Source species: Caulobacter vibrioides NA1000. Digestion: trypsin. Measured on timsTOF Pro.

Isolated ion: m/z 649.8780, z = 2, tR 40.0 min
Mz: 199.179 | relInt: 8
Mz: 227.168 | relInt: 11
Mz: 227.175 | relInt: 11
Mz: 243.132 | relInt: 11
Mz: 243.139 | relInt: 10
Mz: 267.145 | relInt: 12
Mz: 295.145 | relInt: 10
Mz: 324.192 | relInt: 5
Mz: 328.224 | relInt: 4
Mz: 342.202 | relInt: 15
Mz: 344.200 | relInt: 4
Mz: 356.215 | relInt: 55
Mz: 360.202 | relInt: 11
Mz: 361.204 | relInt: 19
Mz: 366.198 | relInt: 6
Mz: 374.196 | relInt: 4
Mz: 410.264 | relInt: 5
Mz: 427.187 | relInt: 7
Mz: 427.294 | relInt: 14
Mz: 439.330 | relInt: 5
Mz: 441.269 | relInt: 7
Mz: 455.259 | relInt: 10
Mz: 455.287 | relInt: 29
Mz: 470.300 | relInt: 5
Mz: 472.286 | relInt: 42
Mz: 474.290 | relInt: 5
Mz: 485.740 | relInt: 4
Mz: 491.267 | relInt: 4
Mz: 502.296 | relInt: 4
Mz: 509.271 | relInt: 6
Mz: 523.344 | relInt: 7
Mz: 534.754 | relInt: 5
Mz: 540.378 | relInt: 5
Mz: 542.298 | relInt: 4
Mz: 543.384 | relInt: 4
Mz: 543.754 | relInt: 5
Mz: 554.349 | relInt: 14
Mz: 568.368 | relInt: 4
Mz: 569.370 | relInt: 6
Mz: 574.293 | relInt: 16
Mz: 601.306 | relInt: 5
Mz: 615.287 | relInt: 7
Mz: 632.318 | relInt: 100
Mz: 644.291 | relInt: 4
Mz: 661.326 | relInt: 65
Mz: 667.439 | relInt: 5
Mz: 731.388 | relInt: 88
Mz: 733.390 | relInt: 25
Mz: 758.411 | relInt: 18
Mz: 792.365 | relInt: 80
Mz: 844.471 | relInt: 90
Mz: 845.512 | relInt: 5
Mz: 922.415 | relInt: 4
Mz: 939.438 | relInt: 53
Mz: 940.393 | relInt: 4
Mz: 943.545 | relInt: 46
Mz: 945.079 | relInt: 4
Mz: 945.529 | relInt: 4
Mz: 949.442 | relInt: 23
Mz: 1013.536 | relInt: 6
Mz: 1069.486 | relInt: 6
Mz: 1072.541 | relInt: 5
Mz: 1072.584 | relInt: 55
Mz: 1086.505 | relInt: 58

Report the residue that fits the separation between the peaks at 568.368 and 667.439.
Gap: 99.071 | Match: valine (V) | Residue mass: 99.068

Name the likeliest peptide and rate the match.
LLEVLVC[Carbamidomethyl]PVTR 0.99

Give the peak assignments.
{"a2": 199.179, "b2": 227.175, "internal LE": 243.132, "internal LEV-H2O": 324.192, "a3": 328.224, "internal LEV": 342.202, "b3": 356.215, "y6 2+": 366.198, "a4": 427.294, "internal EVLV": 441.269, "y4-NH3": 455.259, "b4": 455.287, "y4": 472.286, "a5": 540.378, "b5": 568.368, "y5-NH3": 615.287, "y5": 632.318, "b6": 667.439, "y6": 731.388, "y7": 844.471, "y8": 943.545, "y9": 1072.584}
Likely also present: TIFFMSVDNAR (2+), giving y3 360.202, y5 574.293, y6 661.326, y7 792.365, y8 939.438, y9 1086.505